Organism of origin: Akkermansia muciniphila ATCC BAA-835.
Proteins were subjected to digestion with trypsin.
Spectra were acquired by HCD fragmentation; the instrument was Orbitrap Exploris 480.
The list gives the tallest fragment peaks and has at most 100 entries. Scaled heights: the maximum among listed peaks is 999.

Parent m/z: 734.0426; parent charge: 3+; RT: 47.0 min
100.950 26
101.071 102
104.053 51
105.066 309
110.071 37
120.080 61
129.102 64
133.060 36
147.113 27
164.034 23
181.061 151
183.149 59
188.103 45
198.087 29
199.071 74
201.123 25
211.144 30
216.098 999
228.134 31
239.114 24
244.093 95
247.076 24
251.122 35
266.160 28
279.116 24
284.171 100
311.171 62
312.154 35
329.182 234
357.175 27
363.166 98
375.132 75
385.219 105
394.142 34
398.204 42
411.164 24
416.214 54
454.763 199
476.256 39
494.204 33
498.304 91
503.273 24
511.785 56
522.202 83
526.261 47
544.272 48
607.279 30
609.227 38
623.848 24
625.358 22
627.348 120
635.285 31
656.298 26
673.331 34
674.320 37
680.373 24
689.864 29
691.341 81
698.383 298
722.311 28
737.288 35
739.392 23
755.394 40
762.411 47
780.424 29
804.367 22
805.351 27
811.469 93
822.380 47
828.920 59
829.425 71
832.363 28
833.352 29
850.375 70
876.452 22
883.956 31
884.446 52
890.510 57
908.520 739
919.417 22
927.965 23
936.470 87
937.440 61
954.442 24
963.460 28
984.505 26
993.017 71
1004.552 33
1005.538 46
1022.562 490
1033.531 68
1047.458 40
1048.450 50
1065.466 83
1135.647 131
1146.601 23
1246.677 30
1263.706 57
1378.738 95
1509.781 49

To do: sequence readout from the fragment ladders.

The 3+ precursor ion, m/z 734.0426, has neutral mass 2199.106 Da.

The y series goes from the C-terminus, and its starting value is water plus a proton (19.018):
y1 147.113: +128.095 = K
y2 284.171: +137.058 = H
y3 385.219: +101.048 = T
y4 498.304: +113.085 = L/I
y5 627.348: +129.044 = E
y6 698.383: +71.035 = A
y7 811.469: +113.086 = L/I
y8 908.520: +97.051 = P
y9 1022.562: +114.042 = N
y10 1135.647: +113.085 = L/I
y11 1263.706: +128.059 = Q
y12 1378.738: +115.032 = D
y13 1509.781: +131.043 = M
The gap from the last y ion to the whole peptide (MH+) is 690.33, which corresponds to an unassigned stretch

Reading the b ions from the N-terminus, with a proton (1.007) as the start:
b2 216.098: +215.091 = a gap consistent with N + T, or Q + S
b3 329.182: +113.084 = L/I
b4 416.214: +87.032 = S
b5 544.272: +128.058 = Q
b6 691.341: +147.069 = F
b7 822.380: +131.039 = M
b9 1065.466: +243.086 = a gap consistent with D + Q, or E + N, or G + W

Result: <215.091>LSQFMDQLNPLAELTHK, incomplete where a mass is shown. Each L may be isoleucine.

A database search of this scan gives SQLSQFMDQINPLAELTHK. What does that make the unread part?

Gap 215.091 -> SQ (215.091)
Peptide mass: 2199.099 Da (calculated).

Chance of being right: 99%
What each peak is:
y1 147.113
y2 284.171
y3 385.219
y4 498.304
y5 627.348
y6 698.383
y7 811.469
y8 908.520
y8++ 454.763
y9 1022.562
y9++ 511.785
y10 1135.647
y11 1263.706
y12 1378.738
y12++ 689.864
y13 1509.781
y13++ 755.394
y14++ 828.920
y16++ 936.470
y17++ 993.017
b2 216.098
b3 329.182
b4 416.214
b5 544.272
b6 691.341
b7 822.380
b9 1065.466
y1-H2O 129.102
y2-H2O 266.160
y6-H2O 680.373
y8-H2O 890.510
y9-H2O 1004.552
y9-NH3 1005.538
y9-NH3++ 503.273
y11-NH3 1246.677
y11-NH3++ 623.848
y15-H2O++ 883.956
y15-NH3++ 884.446
y17-NH3++ 984.505
b2-H2O 198.087
b2-NH3 199.071
b3-H2O 311.171
b3-NH3 312.154
b4-H2O 398.204
b5-H2O 526.261
b6-H2O 673.331
b6-NH3 674.320
b7-H2O 804.367
b7-NH3 805.351
b9-H2O 1047.458
b9-NH3 1048.450
a2 188.103
int(PL-CO) 183.149
int(LS) 201.123
int(PL) 211.144
int(IN) 228.134
int(TH) 239.114
int(DQ) 244.093
int(MD) 247.076
int(FM-CO) 251.122
int(FM) 279.116
int(DQI) 357.175
int(SQF) 363.166
int(MDQ) 375.132
int(FMD) 394.142
int(SQFM) 494.204
int(QFMD) 522.202
int(PLAELT) 625.358
imm. Q 101.071
imm. M 104.053
imm. H 110.071
imm. F 120.080
y14++ iso1 829.425